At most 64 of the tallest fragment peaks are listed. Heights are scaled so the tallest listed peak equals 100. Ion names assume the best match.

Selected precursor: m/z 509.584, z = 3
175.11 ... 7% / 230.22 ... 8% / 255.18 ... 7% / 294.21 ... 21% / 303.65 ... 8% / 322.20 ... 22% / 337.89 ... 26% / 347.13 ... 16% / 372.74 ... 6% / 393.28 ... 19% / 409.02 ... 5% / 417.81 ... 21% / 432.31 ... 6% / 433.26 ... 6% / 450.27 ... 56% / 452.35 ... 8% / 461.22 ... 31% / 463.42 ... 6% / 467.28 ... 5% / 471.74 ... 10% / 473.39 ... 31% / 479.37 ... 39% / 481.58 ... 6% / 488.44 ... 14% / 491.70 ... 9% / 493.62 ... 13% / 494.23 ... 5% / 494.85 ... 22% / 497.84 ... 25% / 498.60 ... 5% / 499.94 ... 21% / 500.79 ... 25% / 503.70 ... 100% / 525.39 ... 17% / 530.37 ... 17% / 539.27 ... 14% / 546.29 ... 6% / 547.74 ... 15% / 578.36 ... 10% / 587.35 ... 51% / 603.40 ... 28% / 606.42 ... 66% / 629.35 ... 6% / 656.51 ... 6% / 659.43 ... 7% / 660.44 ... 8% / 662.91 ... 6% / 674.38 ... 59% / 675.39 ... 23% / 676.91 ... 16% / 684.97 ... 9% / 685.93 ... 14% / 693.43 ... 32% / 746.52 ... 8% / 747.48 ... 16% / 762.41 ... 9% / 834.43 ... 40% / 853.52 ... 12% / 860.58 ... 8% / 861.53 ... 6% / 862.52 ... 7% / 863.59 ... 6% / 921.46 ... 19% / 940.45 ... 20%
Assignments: parent-H2O^3 503.70; b3 606.42; y5 674.38; y3 450.27; y4 587.35; y6 834.43; a2 479.37; b4 693.43; y7^2 461.22; b8^2 603.40; y5^2 337.89; y2 322.20; y6^2 417.81; y4^2 294.21; b6 940.45; y7 921.46; b1 393.28; b7-H2O^2 530.37; b9^2 676.91; b7^2 539.27; b5 853.52; a3 578.36; y7-H2O^2 452.35; y1 175.11; y3-NH3 433.26; y3-H2O 432.31
Possible peptides:
1) [+229.1629]-YNVSC[+57.0215]SHQFR	99%
Modifications: a TMT 6/10/11-plex tag on the N-terminus and carbamidomethylation on C5
Chemical formula: C63[13C]4H100N19[15N]O19S
Theoretical neutral mass: 1525.7299 Da
Intensity explained: 64%
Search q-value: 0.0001
Observed mass: 1525.730 Da
Residues the ladder does not order: N2-V3

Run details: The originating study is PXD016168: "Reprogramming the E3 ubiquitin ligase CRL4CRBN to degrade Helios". Organism: Homo sapiens. The proteins underwent trypsin digestion. Acquisition details: instrument Orbitrap Fusion Lumos, fragmentation CID. Fragment m/z values are accurate only to about 0.5.